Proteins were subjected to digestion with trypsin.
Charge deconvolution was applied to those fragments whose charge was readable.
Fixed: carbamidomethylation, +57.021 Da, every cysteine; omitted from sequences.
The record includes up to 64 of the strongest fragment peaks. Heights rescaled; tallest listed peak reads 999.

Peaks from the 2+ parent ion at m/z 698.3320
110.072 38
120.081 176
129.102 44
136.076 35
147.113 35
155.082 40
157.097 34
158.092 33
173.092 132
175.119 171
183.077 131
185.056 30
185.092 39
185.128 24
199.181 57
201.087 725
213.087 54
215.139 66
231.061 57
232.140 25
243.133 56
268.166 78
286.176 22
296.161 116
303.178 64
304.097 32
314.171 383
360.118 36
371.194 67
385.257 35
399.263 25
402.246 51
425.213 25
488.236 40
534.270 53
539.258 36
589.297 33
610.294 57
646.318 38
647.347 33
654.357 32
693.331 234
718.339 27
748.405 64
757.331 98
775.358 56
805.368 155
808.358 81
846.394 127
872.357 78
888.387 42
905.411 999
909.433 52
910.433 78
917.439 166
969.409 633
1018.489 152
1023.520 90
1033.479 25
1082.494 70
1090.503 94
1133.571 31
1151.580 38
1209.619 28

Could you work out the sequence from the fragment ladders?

The neutral mass calculated from the precursor m/z 698.3320 and charge 2+ is 1394.649 Da.

The y ions, taken from the C-terminus, build up from water plus a proton (19.018):
y1 175.119: +156.101 = R
y3 425.213: +250.094 = possibly S + Y (order not shown)
y4 539.258: +114.045 = N
y5 610.294: +71.036 = A
y6 757.331: +147.037 = M(+15.99)
y7 872.357: +115.026 = D
y8 969.409: +97.052 = P
y9 1082.494: +113.085 = L/I
Difference between MH+ and the last y ion: 313.16 = a gap that this step does not resolve

b ions in order from the N-terminus, measured from a proton (1.007):
b2 201.087: +200.080 = possibly A + E (order not shown)
b3 314.171: +113.084 = L/I

Sequence with mass gaps: (200.080 Da)LLPDM[+15.9949]AN(250.094 Da)R. Read L as L or I.

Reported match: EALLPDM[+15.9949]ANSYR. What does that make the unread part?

EA accounts for the 200.080 gap (calc. 200.080).
SY accounts for the 250.094 gap (calc. 250.095).
Total: 1394.650 Da calculated, 1394.649 Da from the precursor.

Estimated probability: 99%
Matched peaks:
immonium Y 136.076
y1-NH3+ 158.092
a2+ 173.092
y1+ 175.119
b2-H2O+ 183.077
internal PD-CO 185.092
internal AL 185.128
b2+ 201.087
internal PD 213.087
a3+ 286.176
b3-H2O+ 296.161
b3+ 314.171
y3+ 425.213
y4+ 539.258
y5+ 610.294
y6-CH4SO+ 693.331
y6+ 757.331
y7-CH4SO+ 808.358
y7+ 872.357
y8-CH4SO+ 905.411
y8+ 969.409
y9-CH4SO+ 1018.489
y9+ 1082.494